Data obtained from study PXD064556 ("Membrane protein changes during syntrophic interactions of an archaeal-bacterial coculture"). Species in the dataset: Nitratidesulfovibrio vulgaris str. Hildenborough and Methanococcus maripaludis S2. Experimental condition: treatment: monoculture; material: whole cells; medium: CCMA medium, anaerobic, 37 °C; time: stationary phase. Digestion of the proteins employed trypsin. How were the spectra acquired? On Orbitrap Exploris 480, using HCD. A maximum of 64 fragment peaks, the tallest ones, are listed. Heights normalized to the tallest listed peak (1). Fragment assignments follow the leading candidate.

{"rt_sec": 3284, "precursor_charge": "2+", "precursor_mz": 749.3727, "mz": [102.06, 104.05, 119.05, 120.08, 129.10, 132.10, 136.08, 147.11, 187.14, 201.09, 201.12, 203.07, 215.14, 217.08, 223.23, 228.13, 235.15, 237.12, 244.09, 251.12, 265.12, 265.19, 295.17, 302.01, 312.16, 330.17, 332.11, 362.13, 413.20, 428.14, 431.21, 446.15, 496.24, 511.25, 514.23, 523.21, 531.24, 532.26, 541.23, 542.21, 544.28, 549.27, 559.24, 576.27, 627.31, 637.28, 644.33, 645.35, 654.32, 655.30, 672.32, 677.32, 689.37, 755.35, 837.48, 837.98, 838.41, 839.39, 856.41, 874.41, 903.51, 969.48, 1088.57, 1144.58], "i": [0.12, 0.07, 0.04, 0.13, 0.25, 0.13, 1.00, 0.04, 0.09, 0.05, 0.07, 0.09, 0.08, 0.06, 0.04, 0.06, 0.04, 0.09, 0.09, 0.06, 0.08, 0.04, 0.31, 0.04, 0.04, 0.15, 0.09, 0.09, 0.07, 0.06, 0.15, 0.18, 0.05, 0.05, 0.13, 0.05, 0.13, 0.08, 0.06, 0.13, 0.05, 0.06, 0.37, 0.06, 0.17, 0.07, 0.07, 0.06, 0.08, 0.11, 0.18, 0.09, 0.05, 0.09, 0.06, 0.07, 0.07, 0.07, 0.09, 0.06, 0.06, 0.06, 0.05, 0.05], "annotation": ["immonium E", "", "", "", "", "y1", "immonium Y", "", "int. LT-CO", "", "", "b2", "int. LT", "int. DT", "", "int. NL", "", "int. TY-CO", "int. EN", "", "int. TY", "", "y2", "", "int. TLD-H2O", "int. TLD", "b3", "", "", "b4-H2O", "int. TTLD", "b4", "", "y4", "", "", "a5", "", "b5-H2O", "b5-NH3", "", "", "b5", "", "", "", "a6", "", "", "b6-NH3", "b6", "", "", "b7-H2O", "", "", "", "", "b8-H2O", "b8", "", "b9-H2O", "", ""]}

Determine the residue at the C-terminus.
Leucine or isoleucine, symbol L/I.

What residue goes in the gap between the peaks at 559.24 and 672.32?
It works out to 113.08, which fits leucine or isoleucine (L/I) (residue mass 113.08).

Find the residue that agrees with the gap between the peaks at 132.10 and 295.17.
Gap: 163.07 | Match: tyrosine (Y) | Residue mass: 163.06

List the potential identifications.
SDENLLTTLDTYL
Confidence in the match: 99%
Other possibilities: none close

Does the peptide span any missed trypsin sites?
It has none.